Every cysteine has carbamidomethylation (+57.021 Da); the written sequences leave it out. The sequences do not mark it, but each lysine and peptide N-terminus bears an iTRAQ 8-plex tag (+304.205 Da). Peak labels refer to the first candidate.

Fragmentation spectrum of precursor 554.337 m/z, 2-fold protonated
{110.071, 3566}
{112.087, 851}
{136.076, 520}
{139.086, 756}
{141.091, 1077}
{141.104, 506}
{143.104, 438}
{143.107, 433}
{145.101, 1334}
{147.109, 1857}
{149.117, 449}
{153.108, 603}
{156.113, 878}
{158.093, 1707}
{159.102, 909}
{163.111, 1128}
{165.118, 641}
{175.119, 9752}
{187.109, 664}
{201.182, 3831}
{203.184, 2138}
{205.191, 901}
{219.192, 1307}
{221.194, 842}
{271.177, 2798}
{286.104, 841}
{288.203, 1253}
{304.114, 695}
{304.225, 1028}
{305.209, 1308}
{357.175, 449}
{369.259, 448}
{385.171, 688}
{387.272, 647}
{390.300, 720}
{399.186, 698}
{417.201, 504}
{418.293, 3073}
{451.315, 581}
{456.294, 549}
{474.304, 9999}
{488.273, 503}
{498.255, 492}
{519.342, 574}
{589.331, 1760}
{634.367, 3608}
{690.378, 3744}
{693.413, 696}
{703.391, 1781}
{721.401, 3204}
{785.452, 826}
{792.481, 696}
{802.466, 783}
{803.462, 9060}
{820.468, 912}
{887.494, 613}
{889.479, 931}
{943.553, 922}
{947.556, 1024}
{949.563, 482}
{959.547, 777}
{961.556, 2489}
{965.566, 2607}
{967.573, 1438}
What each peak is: y4+ at 474.304, y1+ at 175.119, y6+ at 690.378, b3+ at 634.367, b4+ at 721.401, b1+ at 418.293, y2-NH3+ at 271.177, b4-H2O+ at 703.391, y5+ at 589.331, y1-NH3+ at 158.093, y2+ at 288.203, b5+ at 820.468, imm R-NH3 at 112.087, int. TDS-H2O at 286.104, b5-H2O+ at 802.466, a1+ at 390.300, a4+ at 693.413, a5+ at 792.481, int. TDS at 304.114, int. SV at 187.109, y3+ at 387.272, b2+ at 519.342, y4-H2O+ at 456.294, y3-H2O+ at 369.259
Matches: {"LTDSVLR": "99%"}
Theoretical neutral mass: 1106.6602 Da; Protein's organism: Capra hircus; Neutral mass: 1106.659 Da

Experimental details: The sample is from Capra hircus. Experimental condition: strain: Anhui white goat; material: ovary; itraq mix: prepubertal and pubertal ovaries. The protease used was trypsin. Instrument | Q Exactive HF.